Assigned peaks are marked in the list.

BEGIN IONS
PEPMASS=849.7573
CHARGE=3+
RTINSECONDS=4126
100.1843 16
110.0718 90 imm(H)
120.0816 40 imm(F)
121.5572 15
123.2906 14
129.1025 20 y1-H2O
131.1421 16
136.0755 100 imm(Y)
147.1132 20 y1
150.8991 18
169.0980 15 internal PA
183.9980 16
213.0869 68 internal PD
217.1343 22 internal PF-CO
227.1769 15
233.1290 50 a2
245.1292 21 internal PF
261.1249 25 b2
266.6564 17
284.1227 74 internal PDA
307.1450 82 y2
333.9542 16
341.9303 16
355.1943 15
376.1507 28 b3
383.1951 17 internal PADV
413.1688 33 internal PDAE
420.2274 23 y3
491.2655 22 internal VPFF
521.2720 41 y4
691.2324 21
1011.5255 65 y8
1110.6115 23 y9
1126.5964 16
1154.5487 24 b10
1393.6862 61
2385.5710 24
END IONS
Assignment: YPDAETVQLHPADVPFFVTLC(cam)K 0.90
Mods: carbamidomethylation on C21; Formula: C118H175N27O34S; Calculated monoisotopic mass: 2546.2515 Da; Precursor mass error: -0.6 ppm; Explained intensity: 75%; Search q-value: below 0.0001; Measured neutral mass: 2546.250 Da

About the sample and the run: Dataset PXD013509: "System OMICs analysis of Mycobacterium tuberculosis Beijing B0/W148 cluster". Sample source (organism): Mycobacterium tuberculosis. Conditions of this sample: material: cells; medium: Middlebrook 7H9 with OADC; extract: whole-cell lysate, in-gel trypsin digest. Enzyme: trypsin. Tandem mass spectra were obtained on Q Exactive.